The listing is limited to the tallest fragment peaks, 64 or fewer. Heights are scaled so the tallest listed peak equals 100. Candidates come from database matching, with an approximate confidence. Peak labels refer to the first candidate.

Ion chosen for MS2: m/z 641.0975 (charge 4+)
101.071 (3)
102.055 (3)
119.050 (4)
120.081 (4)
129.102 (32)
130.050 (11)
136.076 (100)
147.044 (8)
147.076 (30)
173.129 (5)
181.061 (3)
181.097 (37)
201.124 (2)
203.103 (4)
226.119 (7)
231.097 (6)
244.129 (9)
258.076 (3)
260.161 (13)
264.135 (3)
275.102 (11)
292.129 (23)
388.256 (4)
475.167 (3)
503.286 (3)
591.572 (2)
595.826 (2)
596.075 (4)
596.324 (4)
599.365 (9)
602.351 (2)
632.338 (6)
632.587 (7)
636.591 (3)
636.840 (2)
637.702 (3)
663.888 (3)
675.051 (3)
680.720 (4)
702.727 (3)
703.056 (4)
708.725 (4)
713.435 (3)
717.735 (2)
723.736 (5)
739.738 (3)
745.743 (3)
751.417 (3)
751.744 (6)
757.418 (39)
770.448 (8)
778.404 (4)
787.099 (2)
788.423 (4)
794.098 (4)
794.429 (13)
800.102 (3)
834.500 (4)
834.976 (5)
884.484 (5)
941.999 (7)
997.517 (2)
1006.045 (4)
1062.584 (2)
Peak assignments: y1 at 147.076; y2 at 260.161; y3 at 388.256; y4 at 503.286; y5 at 602.351; y11++ at 663.888; y13++ at 770.448; y14++ at 834.500; y15+++ at 599.365; y16+++ at 637.702; y17+++ at 680.720; y18+++ at 723.736; y19+++ at 757.418; y20+++ at 800.102; b2 at 292.129; y1-NH3 at 130.050; b2-NH3 at 275.102; a2 at 264.135; precursor-H2O++++ at 636.591; precursor-NH3++++ at 636.840; int(TE-CO) at 203.103; int(TE) at 231.097; int(DK) at 244.129; int(TEED) at 475.167; imm Q at 101.071; imm E at 102.055; imm Y at 136.076
Candidate sequences:
1. YQTEEDKKNVVRLQDLVDKLQ (prob. 99%)
Mods: none; Theoretical neutral mass: 2560.3497 Da; Precursor error: +4.4 ppm; Explained intensity: 59%; Cleavages seen: 14 of 20

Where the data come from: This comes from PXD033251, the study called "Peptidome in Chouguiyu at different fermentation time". This sample is of Siniperca chuatsi origin. No protease digestion was performed before the peptides were measured. Acquisition details: instrument Q Exactive HF, fragmentation HCD.